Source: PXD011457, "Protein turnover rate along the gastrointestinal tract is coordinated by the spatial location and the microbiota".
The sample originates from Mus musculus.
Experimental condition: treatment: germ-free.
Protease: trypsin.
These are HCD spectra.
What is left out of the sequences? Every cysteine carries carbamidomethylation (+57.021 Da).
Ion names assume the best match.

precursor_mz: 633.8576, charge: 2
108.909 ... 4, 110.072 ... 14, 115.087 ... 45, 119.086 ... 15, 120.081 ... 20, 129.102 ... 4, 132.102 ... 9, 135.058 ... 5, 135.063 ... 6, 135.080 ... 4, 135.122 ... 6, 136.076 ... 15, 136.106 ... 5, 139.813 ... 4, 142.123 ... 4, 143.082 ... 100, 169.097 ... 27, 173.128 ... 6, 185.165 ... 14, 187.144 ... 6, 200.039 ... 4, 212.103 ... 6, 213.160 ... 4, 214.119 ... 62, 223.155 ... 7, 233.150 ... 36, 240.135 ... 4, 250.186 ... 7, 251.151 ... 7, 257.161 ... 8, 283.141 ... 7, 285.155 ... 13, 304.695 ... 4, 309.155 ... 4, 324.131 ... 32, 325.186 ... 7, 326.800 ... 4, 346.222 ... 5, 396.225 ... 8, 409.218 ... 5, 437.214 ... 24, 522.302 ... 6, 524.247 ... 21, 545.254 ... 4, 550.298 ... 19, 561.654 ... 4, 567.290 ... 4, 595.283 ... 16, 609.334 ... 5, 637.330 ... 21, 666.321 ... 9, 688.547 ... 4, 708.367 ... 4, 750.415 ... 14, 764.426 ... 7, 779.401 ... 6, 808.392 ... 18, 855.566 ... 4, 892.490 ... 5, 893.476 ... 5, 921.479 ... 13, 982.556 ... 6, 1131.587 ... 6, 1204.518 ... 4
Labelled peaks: y1 at 132.102 | y2 at 233.150 | y9 at 982.556 | b2 at 143.082 | b3 at 214.119 | b4 at 285.155 | b9 at 808.392 | b10 at 921.479 | y7-H2O at 764.426 | a2 at 115.087 | a4 at 257.161 | HI-CO internal at 223.155 | HI internal at 251.151 | GEH internal at 324.131 | LGEH internal at 437.214 | imm(H) at 110.072
Likeliest peptide: AAAASLGEHILTL
Conf.: secure
Chemical formula: C56H95N15O18; Calculated monoisotopic mass: 1265.6980 Da; Bond coverage: 7 of 12; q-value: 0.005; Source protein: Aminopeptidase NAALADL1 (Naaladl1, Q7M758); Location: 635-647; Organism: Mus musculus; Precursor neutral mass: 1265.701 Da; Peptide ends: one end was not made by the enzyme; Order taken from the database: S5-H9